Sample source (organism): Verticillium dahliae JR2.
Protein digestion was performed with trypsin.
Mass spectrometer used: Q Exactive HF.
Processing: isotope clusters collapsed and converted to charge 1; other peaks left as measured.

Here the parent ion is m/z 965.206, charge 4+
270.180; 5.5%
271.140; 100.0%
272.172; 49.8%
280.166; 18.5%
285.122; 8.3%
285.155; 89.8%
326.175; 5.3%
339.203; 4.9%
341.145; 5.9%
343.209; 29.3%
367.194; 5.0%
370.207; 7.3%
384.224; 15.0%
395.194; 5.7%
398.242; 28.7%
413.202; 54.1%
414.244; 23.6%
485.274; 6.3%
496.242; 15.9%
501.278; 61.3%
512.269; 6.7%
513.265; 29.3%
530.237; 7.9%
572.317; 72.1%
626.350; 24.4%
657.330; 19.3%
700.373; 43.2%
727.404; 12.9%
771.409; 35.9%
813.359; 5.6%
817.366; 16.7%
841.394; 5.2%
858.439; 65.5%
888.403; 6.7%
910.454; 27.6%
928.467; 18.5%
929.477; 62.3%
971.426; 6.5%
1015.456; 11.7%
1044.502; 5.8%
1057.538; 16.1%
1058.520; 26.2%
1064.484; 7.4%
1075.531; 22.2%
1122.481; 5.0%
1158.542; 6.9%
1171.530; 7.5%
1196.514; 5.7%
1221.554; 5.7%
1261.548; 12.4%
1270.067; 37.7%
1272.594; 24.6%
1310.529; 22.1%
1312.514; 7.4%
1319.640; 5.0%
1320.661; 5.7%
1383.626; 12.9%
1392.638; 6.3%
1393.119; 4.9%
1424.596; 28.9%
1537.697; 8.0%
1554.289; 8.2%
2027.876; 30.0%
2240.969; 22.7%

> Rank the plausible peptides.
NGVLEITNSFPFPTVDVSNSDSHQNNDASAQASAAPR [firm, 99%]

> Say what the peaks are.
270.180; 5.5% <int. GVL>
271.140; 100.0% <b3>
272.172; 49.8% <y2>
280.166; 18.5% <?>
285.122; 8.3% <?>
285.155; 89.8% <?>
326.175; 5.3% <?>
339.203; 4.9% <?>
341.145; 5.9% <?>
343.209; 29.3% <y3>
367.194; 5.0% <b4-NH3>
370.207; 7.3% <?>
384.224; 15.0% <b4>
395.194; 5.7% <?>
398.242; 28.7% <?>
413.202; 54.1% <int. PTVD>
414.244; 23.6% <y4>
485.274; 6.3% <a5>
496.242; 15.9% <b5-NH3>
501.278; 61.3% <y5>
512.269; 6.7% <int. PTVDV>
513.265; 29.3% <b5>
530.237; 7.9% <?>
572.317; 72.1% <y6>
626.350; 24.4% <b6>
657.330; 19.3% <?>
700.373; 43.2% <y7>
727.404; 12.9% <b7>
771.409; 35.9% <y8>
813.359; 5.6% <?>
817.366; 16.7% <?>
841.394; 5.2% <?>
858.439; 65.5% <y9>
888.403; 6.7% <?>
910.454; 27.6% <b9-H2O>
928.467; 18.5% <b9>
929.477; 62.3% <y10>
971.426; 6.5% <?>
1015.456; 11.7% <?>
1044.502; 5.8% <y11>
1057.538; 16.1% <b10-H2O>
1058.520; 26.2% <b10-NH3>
1064.484; 7.4% <?>
1075.531; 22.2% <b10>
1122.481; 5.0% <?>
1158.542; 6.9% <y12>
1171.530; 7.5% <?>
1196.514; 5.7% <?>
1221.554; 5.7% <y24^2+>
1261.548; 12.4% <y25-NH3^2+>
1270.067; 37.7% <y25^2+>
1272.594; 24.6% <y13>
1310.529; 22.1% <?>
1312.514; 7.4% <?>
1319.640; 5.0% <b12>
1320.661; 5.7% <?>
1383.626; 12.9% <y14-NH3>
1392.638; 6.3% <?>
1393.119; 4.9% <?>
1424.596; 28.9% <?>
1537.697; 8.0% <y15>
1554.289; 8.2% <?>
2027.876; 30.0% <y20>
2240.969; 22.7% <?>

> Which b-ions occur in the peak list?
b3, b4, b5, b6, b7, b9, b10 and b12.

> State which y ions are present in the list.
y2, y3, y4, y5, y6, y7, y8, y9, y10, y11, y12, y13, y15, y20, y24 and y25.

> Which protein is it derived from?
Eukaryotic translation initiation factor 3 subunit H (BJF96_g5169, A0A2J8C3E7), residues 47 to 83.